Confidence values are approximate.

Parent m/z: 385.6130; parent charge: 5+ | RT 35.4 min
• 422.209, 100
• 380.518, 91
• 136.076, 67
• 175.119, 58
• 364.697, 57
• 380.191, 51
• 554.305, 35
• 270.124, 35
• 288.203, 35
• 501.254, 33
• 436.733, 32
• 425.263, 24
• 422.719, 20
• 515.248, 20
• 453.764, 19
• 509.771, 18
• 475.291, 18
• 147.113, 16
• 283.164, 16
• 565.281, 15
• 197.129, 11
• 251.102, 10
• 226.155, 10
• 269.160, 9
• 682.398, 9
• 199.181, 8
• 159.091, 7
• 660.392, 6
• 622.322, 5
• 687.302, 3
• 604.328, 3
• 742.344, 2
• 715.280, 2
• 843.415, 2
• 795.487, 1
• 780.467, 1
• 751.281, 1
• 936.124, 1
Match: TRSEREIEQLKEHLR, probability 99%
Molecular formula: C80H138N28O27
Precursor error: -0.0 ppm
From protein: TRIO and F-actin-binding protein (Triobp, Q99KW3)
Taxon: Mus musculus
Observed mass: 1923.029 Da
Ions assigned: 175.119 y1 +R, 288.203 y2 +L, 425.263 y3 +H, 554.305 y4 +E, 682.398 y5 +K, 795.487 y6 +L, 380.191 b6++, 436.733 b7++ +I, 501.254 b8++ +E, 565.281 b9++ +Q, 453.764 y7-NH3++, 742.344 b6-NH3

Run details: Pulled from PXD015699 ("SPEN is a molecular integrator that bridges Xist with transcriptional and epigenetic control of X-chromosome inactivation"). Taxon: Mus musculus. Experimental condition: material: nuclear extract; extract: GFP-trap immunoprecipitate. The digest was prepared with trypsin. Spectra from Q Exactive HF-X, fragmentation method HCD.